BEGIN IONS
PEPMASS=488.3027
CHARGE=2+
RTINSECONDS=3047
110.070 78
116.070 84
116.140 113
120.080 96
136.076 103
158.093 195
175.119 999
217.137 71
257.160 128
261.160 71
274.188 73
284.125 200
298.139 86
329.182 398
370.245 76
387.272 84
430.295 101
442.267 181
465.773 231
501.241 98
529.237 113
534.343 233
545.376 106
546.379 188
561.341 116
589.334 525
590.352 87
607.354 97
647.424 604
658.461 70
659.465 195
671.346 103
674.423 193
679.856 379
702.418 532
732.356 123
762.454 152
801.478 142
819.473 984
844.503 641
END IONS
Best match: [Dimethyl]-KGDIFLVR, probability 80% / K[Dimethyl]GDIFLVR, probability 10%
Annotated peaks (first sequence): y1 175.12, y7 819.47, y5 647.42, b6 702.42, b5 589.33, b3 329.18, y4 534.34, y1-17 158.09, a6 674.42, b4 442.27, y6 762.45, y2-17 257.16, a5 561.34, immonium F 120.08, y3 387.27, y3-17 370.25, y2 274.19, internal IF 261.16

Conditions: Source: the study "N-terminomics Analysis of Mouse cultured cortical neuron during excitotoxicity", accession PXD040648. Sample organism: Mus musculus. The sample: strain: C57BL/6; material: primary cortical neurons (embryonic, 7 days in vitro); medium: neurobasal medium with B27; extract: N-terminal peptide enrichment (TAILS); fraction: fraction 2. Protease: trypsin. Measured on LTQ Orbitrap (HCD).